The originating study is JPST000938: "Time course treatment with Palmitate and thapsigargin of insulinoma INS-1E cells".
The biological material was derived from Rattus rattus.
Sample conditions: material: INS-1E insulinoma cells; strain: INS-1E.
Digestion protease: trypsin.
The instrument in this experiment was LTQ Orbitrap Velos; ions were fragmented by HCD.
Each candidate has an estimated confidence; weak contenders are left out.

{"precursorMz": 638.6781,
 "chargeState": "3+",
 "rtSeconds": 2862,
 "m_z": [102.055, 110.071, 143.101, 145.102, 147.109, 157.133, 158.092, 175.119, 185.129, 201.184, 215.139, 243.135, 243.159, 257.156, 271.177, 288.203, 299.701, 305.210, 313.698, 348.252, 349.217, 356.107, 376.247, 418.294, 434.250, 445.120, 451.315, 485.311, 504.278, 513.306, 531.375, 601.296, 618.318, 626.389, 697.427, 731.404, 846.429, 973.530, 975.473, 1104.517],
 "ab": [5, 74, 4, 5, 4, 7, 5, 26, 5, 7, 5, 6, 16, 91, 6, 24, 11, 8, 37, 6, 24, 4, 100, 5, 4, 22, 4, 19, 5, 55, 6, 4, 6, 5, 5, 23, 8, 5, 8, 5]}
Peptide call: [+304.2054]-AHLALEEDLNSEIR
Confidence: very strong
Other candidates: none close
Modified residues: an iTRAQ 8-plex tag on the N-terminus
Calculated monoisotopic mass: 1913.0161 Da
Measured neutral mass: 1913.012 Da
Order taken from the database: S11-E12
Assignments:
mz,ion
102.06,immonium E
110.07,immonium H
157.13,LA-CO internal
158.09,y(1)-NH3
175.12,y(1)
185.13,LA internal
215.14,LE-CO internal
243.14,LE internal
257.16,b(2) 2+
271.18,y(2)-NH3
288.20,y(2)
305.21,tag ion
313.70,b(3) 2+
348.25,a(1)
349.22,b(4) 2+
376.25,b(1)
485.31,a(2)
504.28,y(4)
513.31,b(2)
601.30,y(5)-NH3
618.32,y(5)
626.39,b(3)
697.43,b(4)
731.40,y(6)
846.43,y(7)
975.47,y(8)
1104.52,y(9)